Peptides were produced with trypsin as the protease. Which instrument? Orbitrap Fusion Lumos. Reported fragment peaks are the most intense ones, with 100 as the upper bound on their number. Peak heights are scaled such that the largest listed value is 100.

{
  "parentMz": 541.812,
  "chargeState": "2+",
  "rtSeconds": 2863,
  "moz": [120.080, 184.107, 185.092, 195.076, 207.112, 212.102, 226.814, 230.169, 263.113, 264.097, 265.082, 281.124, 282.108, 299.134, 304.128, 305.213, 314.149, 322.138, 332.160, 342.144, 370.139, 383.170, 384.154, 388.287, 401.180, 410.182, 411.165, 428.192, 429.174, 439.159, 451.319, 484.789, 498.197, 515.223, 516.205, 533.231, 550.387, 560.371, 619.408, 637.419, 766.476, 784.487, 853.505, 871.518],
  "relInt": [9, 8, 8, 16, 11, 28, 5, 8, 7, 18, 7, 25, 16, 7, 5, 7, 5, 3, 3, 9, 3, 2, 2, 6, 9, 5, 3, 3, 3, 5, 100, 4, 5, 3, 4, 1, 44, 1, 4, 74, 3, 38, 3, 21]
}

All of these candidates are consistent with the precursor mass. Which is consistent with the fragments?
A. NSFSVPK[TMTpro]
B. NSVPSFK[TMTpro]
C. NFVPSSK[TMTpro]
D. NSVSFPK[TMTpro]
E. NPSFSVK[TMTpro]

E, which is NPSFSVK[TMTpro]. The b and y ion matches total 2 for A, 2 for B, 2 for C, 2 for D and 9 for E.

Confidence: almost certain
What each peak is:
m/z 120.08: imm F
m/z 184.11: a2
m/z 185.09: int. PS
m/z 195.08: b2-NH3
m/z 212.10: b2
m/z 281.12: b3-H2O
m/z 282.11: b3-NH3
m/z 299.13: b3
m/z 304.13: int. SFS-H2O
m/z 305.21: cleaved tag
m/z 314.15: int. PSF-H2O
m/z 322.14: int. SFS
m/z 332.16: int. PSF
m/z 428.19: b4-H2O
m/z 429.17: b4-NH3
m/z 451.32: y1
m/z 484.79: y6++
m/z 515.22: b5-H2O
m/z 516.21: b5-NH3
m/z 533.23: b5
m/z 550.39: y2
m/z 619.41: y3-H2O
m/z 637.42: y3
m/z 766.48: y4-H2O
m/z 784.49: y4
m/z 853.51: y5-H2O
m/z 871.52: y5